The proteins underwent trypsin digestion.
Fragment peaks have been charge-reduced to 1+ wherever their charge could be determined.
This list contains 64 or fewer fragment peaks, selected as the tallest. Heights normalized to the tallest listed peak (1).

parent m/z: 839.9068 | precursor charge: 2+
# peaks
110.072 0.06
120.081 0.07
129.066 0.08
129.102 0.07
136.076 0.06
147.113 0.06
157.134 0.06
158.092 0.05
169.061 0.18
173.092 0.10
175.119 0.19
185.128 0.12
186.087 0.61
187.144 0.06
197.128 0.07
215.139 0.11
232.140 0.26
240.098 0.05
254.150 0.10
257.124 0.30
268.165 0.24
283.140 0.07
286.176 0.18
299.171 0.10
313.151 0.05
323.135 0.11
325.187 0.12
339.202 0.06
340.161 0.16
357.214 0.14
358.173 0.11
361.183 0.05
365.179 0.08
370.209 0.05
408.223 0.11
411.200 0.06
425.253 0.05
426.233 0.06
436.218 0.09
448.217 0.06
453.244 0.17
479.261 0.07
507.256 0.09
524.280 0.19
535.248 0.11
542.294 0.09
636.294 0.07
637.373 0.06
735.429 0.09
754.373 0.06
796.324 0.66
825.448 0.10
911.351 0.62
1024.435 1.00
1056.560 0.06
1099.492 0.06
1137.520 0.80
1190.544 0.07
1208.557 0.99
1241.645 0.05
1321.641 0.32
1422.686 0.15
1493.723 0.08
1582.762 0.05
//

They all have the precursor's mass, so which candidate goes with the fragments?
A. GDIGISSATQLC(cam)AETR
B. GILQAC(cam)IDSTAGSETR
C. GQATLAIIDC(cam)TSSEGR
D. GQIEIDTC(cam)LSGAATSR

It's C: GQATLAIIDC(cam)TSSEGR. The b and y ions that match come to 1 for A, 1 for B, 18 for C and 4 for D.

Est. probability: 0.99
Fragment assignments: 175.119 y1; 232.140 y2; 361.183 y3; 448.217 y4; 535.248 y5; 636.294 y6; 796.324 y7; 911.351 y8; 1024.435 y9; 1137.520 y10; 1208.557 y11; 1321.641 y12; 1422.686 y13; 1493.723 y14; 186.087 b2; 257.124 b3; 358.173 b4; 542.294 b6; 1190.544 y11-H2O; 169.061 b2-NH3; 240.098 b3-NH3; 340.161 b4-H2O; 453.244 b5-H2O; 524.280 b6-H2O; 158.092 a2; 157.134 internal LA-CO; 173.092 internal AT; 185.128 internal LA; 187.144 internal TL-CO; 197.128 internal TL-H2O; 215.139 internal TL; 268.165 internal ATL-H2O; 286.176 internal ATL; 357.214 internal ATLA